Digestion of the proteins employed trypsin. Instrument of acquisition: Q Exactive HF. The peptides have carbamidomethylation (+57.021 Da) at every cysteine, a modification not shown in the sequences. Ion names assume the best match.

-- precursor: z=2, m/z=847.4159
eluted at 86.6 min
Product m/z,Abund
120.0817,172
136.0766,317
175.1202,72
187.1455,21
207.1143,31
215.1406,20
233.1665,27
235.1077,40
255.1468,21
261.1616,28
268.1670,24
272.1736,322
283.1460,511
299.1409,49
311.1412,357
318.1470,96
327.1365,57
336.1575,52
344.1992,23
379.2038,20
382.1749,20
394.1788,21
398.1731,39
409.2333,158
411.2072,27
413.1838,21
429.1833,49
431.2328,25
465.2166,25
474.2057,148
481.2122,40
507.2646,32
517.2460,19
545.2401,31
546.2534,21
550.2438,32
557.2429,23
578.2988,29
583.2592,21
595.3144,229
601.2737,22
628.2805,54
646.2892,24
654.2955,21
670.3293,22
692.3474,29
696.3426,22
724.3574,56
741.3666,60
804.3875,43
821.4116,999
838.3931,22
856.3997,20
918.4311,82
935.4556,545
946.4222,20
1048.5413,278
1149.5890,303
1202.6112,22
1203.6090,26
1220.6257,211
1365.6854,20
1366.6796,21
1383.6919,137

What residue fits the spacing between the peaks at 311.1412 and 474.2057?
The residue matching the gap of 163.0645 is tyrosine (Y), residue mass 163.0633.

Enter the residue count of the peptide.
It has 13 residues.

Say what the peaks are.
175.1202 y1, 272.1736 y2, 409.2333 y3, 595.3144 y4, 724.3574 y5, 821.4116 y6, 411.2072 y6(2+), 935.4556 y7, 1048.5413 y8, 1149.5890 y9, 1220.6257 y10, 1383.6919 y11, 692.3474 y11(2+), 311.1412 b2, 474.2057 b3, 545.2401 b4, 646.2892 b5, 255.1468 y2-17, 804.3875 y6-17, 918.4311 y7-17, 1202.6112 y10-18, 1203.6090 y10-17, 1365.6854 y11-18, 628.2805 b5-18, 741.3666 b6-18, 856.3997 b7-17, 283.1460 a2, 517.2460 a4, 187.1455 int. TL-28, 207.1143 int. YA-28, 215.1406 int. TL, 235.1077 int. YA, 299.1409 int. YY-28, 318.1470 int. YAT-18, 327.1365 int. YY, 336.1575 int. YAT, 398.1731 int. YYA, 413.1838 int. PEW, 550.2438 int. PEWH, 120.0817 F immonium, 136.0766 Y immonium, 1366.6796 y11-18 13C

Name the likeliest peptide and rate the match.
FYYATLNPEWHPR
Reliability: almost certain

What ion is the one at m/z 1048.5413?
The signal at m/z 1048.5413 corresponds to y8, namely the last 8 residues (LNPEWHPR), charge 1+.

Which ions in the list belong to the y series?
y1, y2, y3, y4, y5, y6, y7, y8, y9, y10 and y11.